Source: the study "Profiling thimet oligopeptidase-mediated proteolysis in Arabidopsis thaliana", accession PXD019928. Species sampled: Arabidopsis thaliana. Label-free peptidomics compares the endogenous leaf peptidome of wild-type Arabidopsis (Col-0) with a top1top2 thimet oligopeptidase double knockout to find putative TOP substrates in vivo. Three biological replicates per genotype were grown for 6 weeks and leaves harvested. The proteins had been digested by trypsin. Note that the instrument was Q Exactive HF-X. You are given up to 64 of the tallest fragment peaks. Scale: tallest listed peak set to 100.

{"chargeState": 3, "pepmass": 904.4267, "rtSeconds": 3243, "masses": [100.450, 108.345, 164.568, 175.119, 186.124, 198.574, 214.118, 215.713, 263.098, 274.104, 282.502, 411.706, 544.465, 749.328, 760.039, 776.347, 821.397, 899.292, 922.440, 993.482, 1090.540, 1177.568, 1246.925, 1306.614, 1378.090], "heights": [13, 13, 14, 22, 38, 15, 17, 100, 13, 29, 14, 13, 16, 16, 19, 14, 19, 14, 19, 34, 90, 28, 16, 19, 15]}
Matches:
- NVPEHETPTVATEESPATTTEVTDR [0.90]
Modifications: none | Calculated mass: 2710.2570 Da | Precursor error: +0.5 ppm | Matched intensity: 46% | Bond coverage: 8 of 24 | Termini: one end was not made by the enzyme | Order not fixed by the main ion series: N1-V2, P3-E13, T19-D24
Peak annotations:
| m/z | ion |
|---|---|
| 175.119 | y1+ +R |
| 821.397 | y7+ |
| 922.440 | y8+ +T |
| 993.482 | y9+ +A |
| 1090.540 | y10+ +P |
| 1177.568 | y11+ +S |
| 1306.614 | y12+ +E |
| 214.118 | b2+ +NV |
| 186.124 | a2+ |